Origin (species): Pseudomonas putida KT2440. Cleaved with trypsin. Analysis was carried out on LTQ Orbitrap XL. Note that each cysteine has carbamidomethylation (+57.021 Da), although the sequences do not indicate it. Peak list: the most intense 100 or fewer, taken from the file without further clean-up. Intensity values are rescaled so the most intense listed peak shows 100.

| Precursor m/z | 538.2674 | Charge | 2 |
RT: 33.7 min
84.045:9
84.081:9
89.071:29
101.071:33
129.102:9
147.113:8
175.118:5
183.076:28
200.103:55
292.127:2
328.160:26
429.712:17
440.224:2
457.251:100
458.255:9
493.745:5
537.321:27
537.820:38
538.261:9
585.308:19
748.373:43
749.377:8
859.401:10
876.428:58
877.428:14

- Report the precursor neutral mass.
  1074.520 Da, from (m/z − 1.00728) × 2.

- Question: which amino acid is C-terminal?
  Residue: arginine (R).

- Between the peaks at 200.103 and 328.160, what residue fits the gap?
  The gap equals 128.057 and corresponds to glutamine (Q), which has a residue mass of 128.059.

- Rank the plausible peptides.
  AQQYQPGQR
Probability correct: 0.99
Competing matches: none close

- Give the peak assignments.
  457.251 → y4
876.428 → y7
200.103 → b2
748.373 → y6
101.071 → immonium Q
183.076 → b2-NH3
328.160 → b3
585.308 → y5
877.428 → y7 M+1
859.401 → y7-NH3
458.255 → y4 M+1
538.261 → precursor 2+
84.045 → immonium Q-NH3
749.377 → y6 M+1
175.118 → y1
440.224 → y4-NH3
292.127 → int. QY

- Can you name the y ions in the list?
  y1, y4, y5, y6 and y7.

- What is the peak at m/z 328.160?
  That peak, m/z 328.160, is b3: the first 3 residues (AQQ), charge 1+.